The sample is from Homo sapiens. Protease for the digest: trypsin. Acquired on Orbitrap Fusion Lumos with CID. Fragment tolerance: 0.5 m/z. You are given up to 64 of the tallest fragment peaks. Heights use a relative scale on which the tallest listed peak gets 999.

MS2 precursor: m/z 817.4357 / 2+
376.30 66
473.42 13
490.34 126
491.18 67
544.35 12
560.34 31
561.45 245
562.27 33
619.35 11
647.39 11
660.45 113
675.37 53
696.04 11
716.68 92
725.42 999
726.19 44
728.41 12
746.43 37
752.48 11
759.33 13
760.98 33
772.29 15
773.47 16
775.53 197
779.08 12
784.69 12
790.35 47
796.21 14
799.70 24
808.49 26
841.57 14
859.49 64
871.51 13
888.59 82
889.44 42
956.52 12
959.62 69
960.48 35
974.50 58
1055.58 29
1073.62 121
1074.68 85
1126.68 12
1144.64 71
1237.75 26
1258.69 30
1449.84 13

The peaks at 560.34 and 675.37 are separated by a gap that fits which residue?
With a residue mass of 115.03, aspartate (D) matches the gap of 115.03.

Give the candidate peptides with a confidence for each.
LAPDYDALDVANK[+229.1629]
Conf.: 99%

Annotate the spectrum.
725.42 (y11++), 561.45 (y3+), 775.53 (y5+), 490.34 (y2+), 1073.62 (b10+), 660.45 (y4+), 716.68 (y11-H2O++), 1074.68 (y8+), 888.59 (y6+), 1144.64 (b11+), 959.62 (y7+), 376.30 (y1+), 859.49 (b8+), 974.50 (b9+), 675.37 (b6+), 889.44 (y6+ isotope), 746.43 (b7+), 960.48 (y7+ isotope), 562.27 (y3+ isotope), 760.98 (y12++), 560.34 (b5+), 1258.69 (b12+), 1055.58 (b10-H2O+), 1237.75 (y9+), 808.49 (precursor-H2O++), 728.41 (b7-H2O+), 956.52 (b9-H2O+)

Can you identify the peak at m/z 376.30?
The peak at m/z 376.30 is the ion y1+, which here means the last residue (K), charge 1+.

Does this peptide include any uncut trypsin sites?
Zero missed sites.